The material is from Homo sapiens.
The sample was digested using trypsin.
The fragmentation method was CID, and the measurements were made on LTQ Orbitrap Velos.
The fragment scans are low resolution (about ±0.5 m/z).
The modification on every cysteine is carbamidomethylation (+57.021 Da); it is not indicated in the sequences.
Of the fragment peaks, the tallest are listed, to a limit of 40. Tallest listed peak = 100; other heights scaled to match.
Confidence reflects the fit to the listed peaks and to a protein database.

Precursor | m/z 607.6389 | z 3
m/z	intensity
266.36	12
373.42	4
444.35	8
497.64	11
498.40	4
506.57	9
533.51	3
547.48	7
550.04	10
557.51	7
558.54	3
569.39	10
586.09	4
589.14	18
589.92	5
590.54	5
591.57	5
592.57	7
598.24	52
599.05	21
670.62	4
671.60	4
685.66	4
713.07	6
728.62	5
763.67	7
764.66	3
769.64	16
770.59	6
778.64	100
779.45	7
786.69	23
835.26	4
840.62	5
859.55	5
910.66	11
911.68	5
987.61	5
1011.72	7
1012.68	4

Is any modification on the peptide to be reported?
Yes. Modification entry: a heavy SILAC label on K2 and a heavy SILAC label on K15.

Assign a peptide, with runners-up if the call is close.
DK(+6.02)FNECGHVLYADIK(+6.02)
Confidence: firm

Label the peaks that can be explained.
* 266.36 = y2
* 728.62 = y6
* 713.07 = y12 2+
* 786.69 = y13 2+
* 569.39 = y14 3+
* 497.64 = b8 2+
* 547.48 = b9 2+
* 778.64 = b13 2+
* 598.24 = y5-NH3
* 769.64 = b13-H2O 2+
* 599.05 = y5-NH3 isotope

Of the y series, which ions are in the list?
y2, y6, y12, y13 and y14.

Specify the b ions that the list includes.
b8, b9 and b13.

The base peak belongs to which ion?
m/z 778.64 corresponds to b13 2+, i.e. the first 13 residues (DKFNECGHVLYAD), charge 2+.

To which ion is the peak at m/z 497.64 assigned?
It is b8 2+ at m/z 497.64: the first 8 residues (DKFNECGH), charge 2+.